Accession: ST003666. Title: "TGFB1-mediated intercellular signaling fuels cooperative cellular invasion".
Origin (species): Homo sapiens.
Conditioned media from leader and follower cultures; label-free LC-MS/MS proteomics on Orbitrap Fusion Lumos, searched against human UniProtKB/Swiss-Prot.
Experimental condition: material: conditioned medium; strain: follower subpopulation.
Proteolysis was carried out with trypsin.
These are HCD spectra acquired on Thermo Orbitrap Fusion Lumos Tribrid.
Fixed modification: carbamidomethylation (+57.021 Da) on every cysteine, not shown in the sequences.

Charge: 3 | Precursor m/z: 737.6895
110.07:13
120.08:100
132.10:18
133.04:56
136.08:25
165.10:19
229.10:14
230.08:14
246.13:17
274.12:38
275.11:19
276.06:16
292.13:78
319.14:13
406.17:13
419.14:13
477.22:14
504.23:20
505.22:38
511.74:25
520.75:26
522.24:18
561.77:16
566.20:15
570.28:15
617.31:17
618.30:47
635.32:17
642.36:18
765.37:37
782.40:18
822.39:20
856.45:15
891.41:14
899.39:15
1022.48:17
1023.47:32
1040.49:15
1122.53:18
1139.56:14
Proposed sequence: HPDADSLYVEEVDVGEIAPR, 0.60
Ion assignments: H immonium 110.07, Y immonium 136.08, y6 642.36, y8 856.45, b8 899.39